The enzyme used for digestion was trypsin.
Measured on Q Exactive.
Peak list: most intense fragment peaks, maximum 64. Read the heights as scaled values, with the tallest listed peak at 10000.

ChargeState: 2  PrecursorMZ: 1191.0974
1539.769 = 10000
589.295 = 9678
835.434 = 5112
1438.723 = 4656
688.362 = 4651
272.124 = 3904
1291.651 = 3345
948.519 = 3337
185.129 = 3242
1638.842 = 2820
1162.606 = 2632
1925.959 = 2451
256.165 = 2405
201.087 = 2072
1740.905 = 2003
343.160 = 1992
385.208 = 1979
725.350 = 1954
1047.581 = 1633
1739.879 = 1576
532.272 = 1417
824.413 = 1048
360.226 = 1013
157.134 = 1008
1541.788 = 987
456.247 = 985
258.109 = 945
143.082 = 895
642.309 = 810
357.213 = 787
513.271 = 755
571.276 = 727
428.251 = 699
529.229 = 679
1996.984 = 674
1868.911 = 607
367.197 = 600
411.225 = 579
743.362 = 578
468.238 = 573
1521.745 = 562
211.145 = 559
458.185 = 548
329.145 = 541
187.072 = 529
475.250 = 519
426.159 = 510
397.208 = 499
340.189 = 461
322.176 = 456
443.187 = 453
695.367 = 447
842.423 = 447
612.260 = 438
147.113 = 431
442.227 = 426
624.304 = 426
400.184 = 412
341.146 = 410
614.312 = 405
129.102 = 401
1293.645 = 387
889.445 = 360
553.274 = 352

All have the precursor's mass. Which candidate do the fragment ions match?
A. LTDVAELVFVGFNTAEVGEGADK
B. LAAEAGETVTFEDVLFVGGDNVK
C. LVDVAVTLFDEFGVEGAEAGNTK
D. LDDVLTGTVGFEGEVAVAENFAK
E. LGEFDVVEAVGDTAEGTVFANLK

B, LAAEAGETVTFEDVLFVGGDNVK.

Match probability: 99%
Peak labels:
129.102 → y1-18
143.082 → int(AA)
147.113 → y1
157.134 → a2
185.129 → b2
187.072 → int(GE)
201.087 → int(AE)
256.165 → b3
258.109 → int(EAG)
272.124 → int(AAE)
329.145 → int(DNV)
343.160 → int(AAEA)
357.213 → a4
360.226 → y3
367.197 → b4-18
385.208 → b4
428.251 → a5
456.247 → b5
475.250 → y4
513.271 → b6
532.272 → y5
571.276 → y6-18
589.295 → y6
614.312 → a7
624.304 → b7-18
642.309 → b7
688.362 → y7
725.350 → b8-18
743.362 → b8
824.413 → b9-18
835.434 → y8
842.423 → b9
948.519 → y9
1047.581 → y10
1162.606 → y11
1291.651 → y12
1438.723 → y13
1521.745 → y14-18
1539.769 → y14
1638.842 → y15
1739.879 → y16
1868.911 → y17
1925.959 → y18
1996.984 → y19